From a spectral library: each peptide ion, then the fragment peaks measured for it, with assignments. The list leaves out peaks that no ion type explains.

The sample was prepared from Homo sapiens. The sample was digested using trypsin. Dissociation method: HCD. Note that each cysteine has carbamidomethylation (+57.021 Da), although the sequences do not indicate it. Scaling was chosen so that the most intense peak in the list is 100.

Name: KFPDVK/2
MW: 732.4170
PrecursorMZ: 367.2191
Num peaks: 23
120.082 9 F immonium
129.103 100 y1-H2O
130.088 17 y1-NH3
147.114 36 y1
213.089 23 internal PD
228.172 12 y2-H2O
229.156 3 y2-NH3
246.183 97 y2
258.163 6 b2-H2O
259.146 14 b2-NH3
276.171 26 b2
312.158 18 internal PDV
358.212 4 p-H2O^2
358.705 8 p-NH3^2
360.158 19 internal FPD
361.212 7 y3
458.265 48 y4
470.246 1 b4-H2O
471.228 11 b4-NH3
488.254 23 b4
570.302 2 b5-NH3
587.325 6 b5
605.334 25 y5
Confidence in the match: firm